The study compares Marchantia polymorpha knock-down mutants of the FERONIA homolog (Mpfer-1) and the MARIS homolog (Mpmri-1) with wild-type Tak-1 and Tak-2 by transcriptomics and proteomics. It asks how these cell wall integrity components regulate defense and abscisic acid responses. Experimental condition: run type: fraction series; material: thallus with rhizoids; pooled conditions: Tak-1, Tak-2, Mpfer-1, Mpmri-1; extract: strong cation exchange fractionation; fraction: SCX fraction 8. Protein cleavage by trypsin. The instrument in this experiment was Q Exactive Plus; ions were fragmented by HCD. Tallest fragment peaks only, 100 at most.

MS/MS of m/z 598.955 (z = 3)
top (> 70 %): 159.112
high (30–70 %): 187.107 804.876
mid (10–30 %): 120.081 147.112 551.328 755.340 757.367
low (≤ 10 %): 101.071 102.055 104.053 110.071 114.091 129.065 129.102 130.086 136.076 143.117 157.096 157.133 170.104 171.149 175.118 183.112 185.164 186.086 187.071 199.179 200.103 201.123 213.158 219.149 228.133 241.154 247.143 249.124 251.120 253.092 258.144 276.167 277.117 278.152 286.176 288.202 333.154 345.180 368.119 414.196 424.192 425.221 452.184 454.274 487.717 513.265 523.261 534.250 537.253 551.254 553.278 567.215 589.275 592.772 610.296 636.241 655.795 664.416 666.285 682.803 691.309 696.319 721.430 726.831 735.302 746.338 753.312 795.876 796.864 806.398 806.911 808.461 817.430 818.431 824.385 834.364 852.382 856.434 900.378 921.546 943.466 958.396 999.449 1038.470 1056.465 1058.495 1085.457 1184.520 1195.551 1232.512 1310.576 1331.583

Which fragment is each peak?
147.112 -> y1, 278.152 -> y2, 425.221 -> y3, 553.278 -> y4, 610.296 -> y5, 757.367 -> y6, 856.434 -> y7, 943.466 -> y8, 1058.495 -> y9, 1195.551 -> y10, 1310.576 -> y11, 655.795 -> y11²⁺, 691.309 -> y12²⁺, 726.831 -> y13²⁺, 755.340 -> y14²⁺, 804.876 -> y15²⁺, 187.107 -> b2, 286.176 -> b3, 852.382 -> b9, 129.102 -> y1-H2O, 130.086 -> y1-NH3, 589.275 -> y10-H2O²⁺, 682.803 -> y12-NH3²⁺, 746.338 -> y14-H2O²⁺, 795.876 -> y15-H2O²⁺, 834.364 -> b9-H2O, 159.112 -> a2, 824.385 -> a9, 129.065 -> GA internal, 157.096 -> VG internal, 186.086 -> GQ internal, 187.071 -> AD internal, 200.103 -> GAA internal, 219.149 -> VF-CO internal, 228.133 -> VGA internal, 247.143 -> VF internal, 253.092 -> DH internal, 333.154 -> FGQ internal, 368.119 -> DHD internal, 101.071 -> Imm-Q, 104.053 -> Imm-M, 110.071 -> Imm-H, 120.081 -> Imm-F

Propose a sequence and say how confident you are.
{"SVVGAADHDSVFGQFMK": "high"}

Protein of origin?
Uncharacterized protein (AXG93_4280s1090, A0A176WLM3), residues 88 to 104; it is shared, with other genes numbering 1.

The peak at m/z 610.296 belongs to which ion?
The peak at m/z 610.296 is the ion y5, which here means the last 5 residues (GQFMK), charge 1+.